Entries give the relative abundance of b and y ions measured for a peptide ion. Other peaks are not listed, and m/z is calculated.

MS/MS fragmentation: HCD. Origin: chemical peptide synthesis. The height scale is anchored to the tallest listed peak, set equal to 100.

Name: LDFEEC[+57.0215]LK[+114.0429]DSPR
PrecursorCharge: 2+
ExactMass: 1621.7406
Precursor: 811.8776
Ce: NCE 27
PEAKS
(1394.637, 15%) = y10+
(1351.583, 12%) = b10+
(1264.551, 21%) = b9+
(1247.568, 45%) = y9+
(1149.525, 22%) = b8+
(1118.526, 94%) = y8+
(989.483, 100%) = y7+
(907.387, 7%) = b7+
(829.453, 45%) = y6+
(794.303, 16%) = b6+
(755.336, 49%) = y11++
(716.369, 71%) = y5+
(697.822, 73%) = y10++
(634.272, 19%) = b5+
(624.288, 19%) = y9++
(559.767, 10%) = y8++
(505.229, 22%) = b4+
(495.245, 7%) = y7++
(474.231, 67%) = y4+
(376.187, 24%) = b3+
(359.204, 63%) = y3+
(272.172, 37%) = y2+
(229.118, 21%) = b2+
(175.119, 10%) = y1+

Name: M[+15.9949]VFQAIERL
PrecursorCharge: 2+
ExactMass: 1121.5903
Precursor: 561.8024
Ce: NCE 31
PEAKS
(975.562, 8%) = y8+
(876.494, 100%) = y7+
(729.425, 49%) = y6+
(706.359, 1%) = b6+
(601.367, 47%) = y5+
(593.275, 4%) = b5+
(530.330, 25%) = y4+
(522.238, 5%) = b4+
(496.255, 5%) = b8++
(488.285, 2%) = y8++
(438.751, 4%) = y7++
(417.246, 17%) = y3+
(394.180, 30%) = b3+
(288.203, 9%) = y2+
(247.111, 36%) = b2+
(132.102, 9%) = y1+

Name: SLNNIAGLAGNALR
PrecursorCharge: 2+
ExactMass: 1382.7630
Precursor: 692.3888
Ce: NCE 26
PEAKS
(1183.654, 3%) = y12+
(1069.611, 6%) = y11+
(955.568, 9%) = y10+
(854.473, 2%) = b9+
(842.484, 100%) = y9+
(783.436, 3%) = b8+
(771.447, 46%) = y8+
(714.426, 8%) = y7+
(670.352, 2%) = b7+
(613.330, 5%) = b6+
(601.342, 25%) = y6+
(592.331, 2%) = y12++
(542.293, 25%) = b5+
(530.305, 19%) = y5+
(473.283, 2%) = y4+
(429.209, 17%) = b4+
(359.240, 2%) = y3+
(315.166, 4%) = b3+
(288.203, 2%) = y2+
(201.123, 5%) = b2+
(175.119, 3%) = y1+

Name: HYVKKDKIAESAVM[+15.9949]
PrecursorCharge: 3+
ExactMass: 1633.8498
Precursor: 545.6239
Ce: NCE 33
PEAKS
(1012.594, 2%) = b8+
(771.415, 1%) = b6+
(735.409, 30%) = b13++
(685.875, 47%) = b12++
(667.871, 1%) = y12++
(656.388, 3%) = b5+
(650.356, 7%) = b11++
(606.840, 6%) = b10++
(542.319, 4%) = b9++
(528.293, 1%) = b4+
(506.801, 3%) = b8++
(450.259, 3%) = b7++
(400.198, 6%) = b3+
(301.130, 28%) = b2+
(265.122, 20%) = y2+
(166.053, 100%) = y1+

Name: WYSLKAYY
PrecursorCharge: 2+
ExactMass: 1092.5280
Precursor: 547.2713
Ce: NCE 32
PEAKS
(912.461, 9%) = b7+
(907.456, 39%) = y7+
(749.398, 12%) = b6+
(744.393, 78%) = y6+
(657.361, 25%) = y5+
(544.277, 57%) = y4+
(437.182, 10%) = b3+
(350.150, 20%) = b2+
(345.145, 38%) = y2+
(182.081, 100%) = y1+

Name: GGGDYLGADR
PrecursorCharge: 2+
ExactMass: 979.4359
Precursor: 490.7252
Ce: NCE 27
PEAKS
(866.400, 3%) = y8+
(809.379, 4%) = y7+
(694.352, 16%) = y6+
(563.246, 5%) = b6+
(531.289, 44%) = y5+
(450.162, 12%) = b5+
(418.204, 100%) = y4+
(361.183, 7%) = y3+
(347.680, 3%) = y6++
(290.146, 4%) = y2+
(287.099, 22%) = b4+
(175.119, 8%) = y1+
(172.072, 10%) = b3+
(115.050, 8%) = b2+

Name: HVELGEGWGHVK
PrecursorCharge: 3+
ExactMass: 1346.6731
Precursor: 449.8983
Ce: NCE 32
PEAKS
(982.510, 2%) = y9+
(965.448, 7%) = b9+
(869.426, 9%) = y8+
(812.405, 8%) = y7+
(722.347, 19%) = b7+
(683.362, 69%) = y6+
(665.325, 15%) = b6+
(626.341, 30%) = y5+
(601.291, 2%) = b11++
(556.280, 3%) = y10++
(551.757, 4%) = b10++
(536.283, 73%) = b5+
(491.759, 1%) = y9++
(479.261, 43%) = b4+
(440.262, 100%) = y4+
(435.217, 4%) = y8++
(383.240, 16%) = y3+
(366.177, 64%) = b3+
(342.185, 21%) = y6++
(333.166, 3%) = b6++
(313.674, 11%) = y5++
(268.645, 3%) = b5++
(246.181, 23%) = y2+
(240.134, 2%) = b4++
(237.135, 85%) = b2+
(220.634, 4%) = y4++
(147.113, 28%) = y1+

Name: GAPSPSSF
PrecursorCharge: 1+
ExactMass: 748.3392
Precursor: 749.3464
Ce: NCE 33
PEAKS
(692.325, 1%) = y7+
(621.288, 42%) = y6+
(584.267, 3%) = b7+
(524.235, 12%) = y5+
(497.235, 2%) = b6+
(437.203, 100%) = y4+
(410.203, 2%) = b5+
(340.150, 7%) = y3+
(313.151, 6%) = b4+
(253.118, 11%) = y2+
(226.119, 7%) = b3+
(166.086, 3%) = y1+